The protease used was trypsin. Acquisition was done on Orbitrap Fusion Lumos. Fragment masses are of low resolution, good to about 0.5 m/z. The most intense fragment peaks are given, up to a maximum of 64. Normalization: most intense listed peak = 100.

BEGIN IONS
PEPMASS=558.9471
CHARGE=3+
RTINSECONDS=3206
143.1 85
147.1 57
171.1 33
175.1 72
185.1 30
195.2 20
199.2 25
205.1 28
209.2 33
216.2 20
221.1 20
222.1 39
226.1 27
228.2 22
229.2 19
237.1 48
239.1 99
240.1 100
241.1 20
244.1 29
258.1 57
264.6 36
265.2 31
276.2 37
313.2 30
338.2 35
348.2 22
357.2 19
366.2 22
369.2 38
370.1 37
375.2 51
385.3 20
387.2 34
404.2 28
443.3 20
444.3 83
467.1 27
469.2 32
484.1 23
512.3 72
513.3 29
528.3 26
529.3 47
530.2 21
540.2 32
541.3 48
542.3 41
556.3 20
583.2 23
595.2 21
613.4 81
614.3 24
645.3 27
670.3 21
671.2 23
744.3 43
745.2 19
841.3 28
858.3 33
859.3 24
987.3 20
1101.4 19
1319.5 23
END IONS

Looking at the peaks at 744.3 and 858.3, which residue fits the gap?
Taking the difference yields 114.0, in agreement with asparagine (N), residue mass 114.0.

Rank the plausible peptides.
QKFGINENMTHVEK (99%)

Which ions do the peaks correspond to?
y1	147.1
y2	276.2
y3	375.2
y4	512.3
y5	613.4
y6	744.3
y7	858.3
y8	987.3
y9	1101.4
b3	404.2
y3-H2O	357.2
y5-H2O	595.2
b2-H2O	239.1
b2-NH3	240.1
b3-NH3	387.2
b4-H2O	443.3
b5-H2O	556.3
b6-H2O	670.3
y4 13C	513.3
y5 13C	614.3
y6 13C	745.2

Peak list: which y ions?
y1, y2, y3, y4, y5, y6, y7, y8 and y9.

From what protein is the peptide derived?
Universal stress protein E (uspE, P0AAC2), residues 234 to 247.

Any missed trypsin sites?
1: after K2.